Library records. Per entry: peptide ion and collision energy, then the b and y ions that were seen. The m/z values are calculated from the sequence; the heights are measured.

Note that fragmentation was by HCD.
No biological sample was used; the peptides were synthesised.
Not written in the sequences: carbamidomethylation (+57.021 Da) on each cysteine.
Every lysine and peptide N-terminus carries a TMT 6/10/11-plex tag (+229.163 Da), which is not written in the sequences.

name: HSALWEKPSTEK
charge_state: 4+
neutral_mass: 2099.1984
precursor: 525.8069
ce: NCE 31
#m/z, Rel. Int. (%), label
227.634, 4.3, b2(2+)
263.153, 10.6, b3(2+)
319.695, 6.4, b4(2+)
367.229, 4.3, b1
376.276, 17.0, y1
395.729, 14.9, y5(2+)
412.734, 6.4, b5(2+)
437.592, 10.6, b7(3+)
454.261, 4.3, b2
477.256, 8.5, b6(2+)
505.318, 12.8, y2
525.298, 100.0, b3
525.976, 95.8, y9(3+)
574.358, 27.7, y6(2+)
606.366, 10.6, y3
638.382, 34.0, b4
638.879, 27.7, y7(2+)
655.885, 29.8, b7(2+)
693.398, 10.6, y4
731.919, 31.9, y8(2+)
788.461, 4.3, y9(2+)
790.451, 34.0, y5
824.462, 2.1, b5

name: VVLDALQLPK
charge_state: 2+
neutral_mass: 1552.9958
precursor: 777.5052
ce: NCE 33
#m/z, Rel. Int. (%), label
329.239, 34.0, b1
376.276, 7.0, y1
428.307, 25.0, b2
473.328, 100.0, y2
541.391, 13.0, b3
586.413, 16.0, y3
656.418, 27.0, b4
714.471, 9.0, y4
727.455, 12.0, b5
827.555, 5.0, y5
840.539, 10.0, b6
898.592, 9.0, y6
968.598, 13.0, b7
1013.619, 4.0, y7
1081.682, 11.0, b8
1126.703, 4.0, y8
1225.772, 4.0, y9

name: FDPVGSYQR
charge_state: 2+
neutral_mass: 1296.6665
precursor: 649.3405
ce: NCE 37
#m/z, Rel. Int. (%), label
175.119, 34.0, y1
303.178, 3.0, y2
377.239, 14.0, b1
466.241, 2.0, y3
492.266, 100.0, b2
553.273, 1.0, y4
589.318, 7.0, b3
610.294, 5.0, y5
688.387, 8.0, b4
709.363, 2.0, y6
745.408, 7.0, b5
806.416, 100.0, y7
832.440, 10.0, b6
921.442, 5.0, y8
995.504, 3.0, b7
1123.562, 3.0, b8